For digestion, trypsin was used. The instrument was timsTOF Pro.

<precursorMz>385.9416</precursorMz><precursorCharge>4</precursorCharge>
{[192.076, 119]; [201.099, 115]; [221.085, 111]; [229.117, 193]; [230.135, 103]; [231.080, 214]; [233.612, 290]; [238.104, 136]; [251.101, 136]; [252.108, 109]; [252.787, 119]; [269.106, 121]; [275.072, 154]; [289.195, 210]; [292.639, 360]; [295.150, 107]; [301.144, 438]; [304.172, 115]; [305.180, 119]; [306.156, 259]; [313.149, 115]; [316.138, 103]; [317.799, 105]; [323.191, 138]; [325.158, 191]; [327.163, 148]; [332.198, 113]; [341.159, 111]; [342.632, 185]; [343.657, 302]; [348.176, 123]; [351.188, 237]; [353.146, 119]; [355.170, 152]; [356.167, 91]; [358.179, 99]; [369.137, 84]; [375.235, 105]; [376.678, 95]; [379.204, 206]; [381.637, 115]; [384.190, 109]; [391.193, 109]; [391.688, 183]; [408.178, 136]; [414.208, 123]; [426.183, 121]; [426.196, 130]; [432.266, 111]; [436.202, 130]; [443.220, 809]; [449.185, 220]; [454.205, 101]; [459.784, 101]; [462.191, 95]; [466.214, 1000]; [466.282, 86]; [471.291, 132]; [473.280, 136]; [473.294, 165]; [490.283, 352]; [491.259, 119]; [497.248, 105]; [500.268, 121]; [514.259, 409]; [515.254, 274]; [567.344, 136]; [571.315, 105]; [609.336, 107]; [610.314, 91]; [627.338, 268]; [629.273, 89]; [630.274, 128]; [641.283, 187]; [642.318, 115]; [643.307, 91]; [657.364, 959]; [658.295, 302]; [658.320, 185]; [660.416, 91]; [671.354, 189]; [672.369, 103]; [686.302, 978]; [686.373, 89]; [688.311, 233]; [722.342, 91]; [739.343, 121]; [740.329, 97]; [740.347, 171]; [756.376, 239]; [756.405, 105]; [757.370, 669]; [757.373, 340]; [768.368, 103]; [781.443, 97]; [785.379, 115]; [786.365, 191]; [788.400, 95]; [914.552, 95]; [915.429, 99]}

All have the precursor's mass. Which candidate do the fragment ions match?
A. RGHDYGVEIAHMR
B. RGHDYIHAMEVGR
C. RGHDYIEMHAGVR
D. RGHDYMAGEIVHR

A, peptide RGHDYGVEIAHMR. Number of matched b and y ions: 12 for A, 5 for B, 6 for C and 6 for D.

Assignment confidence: 0.99
Fragment matches: b4++ 233.612; y2 306.156; a3 323.191; b6++ 343.657; b3 351.188; b7-H2O++ 384.190; y3-NH3 426.196; y3 443.220; b4-NH3 449.185; b4 466.214; y4 514.259; y5-NH3 610.314; y5 627.338; b5 629.273; b6 686.302; y6-NH3 739.343; y6 756.376; a7 757.373; b7 785.379